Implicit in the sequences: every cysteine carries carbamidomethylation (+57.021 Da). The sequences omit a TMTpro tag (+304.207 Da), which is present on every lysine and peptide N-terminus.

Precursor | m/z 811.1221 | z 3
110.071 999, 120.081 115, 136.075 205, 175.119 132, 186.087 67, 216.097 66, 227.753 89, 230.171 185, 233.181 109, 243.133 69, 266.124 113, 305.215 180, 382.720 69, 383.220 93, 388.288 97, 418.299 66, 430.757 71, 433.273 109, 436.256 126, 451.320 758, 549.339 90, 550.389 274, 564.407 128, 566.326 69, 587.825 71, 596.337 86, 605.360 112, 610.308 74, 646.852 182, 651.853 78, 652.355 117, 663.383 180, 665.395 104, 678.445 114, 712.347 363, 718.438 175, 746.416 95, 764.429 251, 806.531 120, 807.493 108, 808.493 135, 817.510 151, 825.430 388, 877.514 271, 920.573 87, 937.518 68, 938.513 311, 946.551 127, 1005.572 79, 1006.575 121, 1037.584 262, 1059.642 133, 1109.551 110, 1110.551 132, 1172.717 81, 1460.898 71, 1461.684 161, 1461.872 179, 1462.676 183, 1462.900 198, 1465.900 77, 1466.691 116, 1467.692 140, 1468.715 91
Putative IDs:
1. MLNTLQTNAGYLEQVK - secure, 99%
PTMs: only the fixed ones
Theoretical neutral mass: 2430.3438 Da
Precursor mass error: +0.3 ppm
Intensity explained: 28%
Backbone bonds with an ion: 11 of 15
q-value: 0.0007
Fragment annotation: imm(Y) 136.075 | tag ion 305.215 | b1 436.256 | y1 451.320 | b2 549.339 | y2 550.389 | b3 663.383 | y3 678.445 | b4-H2O 746.416 | b4 764.429 | y4 807.493 | b5 877.514 | y5 920.573 | b6 1005.572
Probably co-isolated: QTALVELLK/2 at m/z 812.02, with y2 564.407 | b3 605.360 | b4 718.438 | y4 806.531 | b5 817.510 | b6 946.551 | b7 1059.642 | b8 1172.717

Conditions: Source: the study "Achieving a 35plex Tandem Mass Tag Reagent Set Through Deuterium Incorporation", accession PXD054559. Sample species: Homo sapiens. Recorded for this sample: material: cells. The digesting enzyme was trypsin. These are HCD spectra.